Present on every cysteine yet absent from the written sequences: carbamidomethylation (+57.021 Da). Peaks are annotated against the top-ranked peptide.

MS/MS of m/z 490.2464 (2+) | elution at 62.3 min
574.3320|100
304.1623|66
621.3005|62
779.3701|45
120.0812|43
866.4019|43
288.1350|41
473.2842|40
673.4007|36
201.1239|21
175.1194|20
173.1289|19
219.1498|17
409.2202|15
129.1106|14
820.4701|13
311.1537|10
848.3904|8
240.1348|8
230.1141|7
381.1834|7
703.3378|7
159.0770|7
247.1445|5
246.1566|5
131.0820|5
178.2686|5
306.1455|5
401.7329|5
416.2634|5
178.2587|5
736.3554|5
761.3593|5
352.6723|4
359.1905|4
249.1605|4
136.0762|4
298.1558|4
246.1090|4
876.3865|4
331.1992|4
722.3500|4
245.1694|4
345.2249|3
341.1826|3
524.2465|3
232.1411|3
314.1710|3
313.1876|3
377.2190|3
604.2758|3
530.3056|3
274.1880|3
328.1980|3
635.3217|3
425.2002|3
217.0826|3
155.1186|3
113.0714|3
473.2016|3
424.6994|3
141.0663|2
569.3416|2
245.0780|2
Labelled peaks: 175.1194 [y1]; 409.2202 [y3]; 524.2465 [y4]; 621.3005 [y5]; 311.1537 [y5^2+]; 722.3500 [y6]; 779.3701 [y7]; 866.4019 [y8]; 201.1239 [b2]; 359.1905 [b4]; 604.2758 [y5-17]; 352.6723 [y6-18^2+]; 761.3593 [y7-18]; 381.1834 [y7-18^2+]; 848.3904 [y8-18]; 424.6994 [y8-18^2+]; 240.1348 [b3-18]; 341.1826 [b4-18]; 173.1289 [a2]; 331.1992 [a4]; 246.1090 [internal-SGT]; 120.0812 [imm F]; 425.2002 [y8-18^2+ isotope]
Candidate: LSGTPDFSR
Reliability: 99%
Formula: C42H66N12O15
Calculated monoisotopic mass: 978.4771 Da
Precursor mass error: +1.2 ppm
Taxon: Rhizobium etli
Precursor neutral mass: 978.478 Da
Order not shown by the fragments: F7-S8
Probably co-isolated: GTFVTGAAVR, charge 2, m/z 489.77; its peaks: 159.0770 [b2]; 274.1880 [y2]; 306.1455 [b3]; 345.2249 [y3]; 416.2634 [y4]; 473.2842 [y5]; 574.3320 [y6]; 673.4007 [y7]; 820.4701 [y8]

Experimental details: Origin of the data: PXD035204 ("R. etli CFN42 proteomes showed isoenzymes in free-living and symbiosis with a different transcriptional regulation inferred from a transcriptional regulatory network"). The biological material was derived from Rhizobium etli CFN 42. Experimental condition: strain: CFN42; material: free-living cells; setting: free-living culture; time: 6 h growth; medium: minimal medium with ammonium chloride and succinate. Proteolytic enzyme: trypsin. Fragment spectra were generated by HCD and measured on LTQ.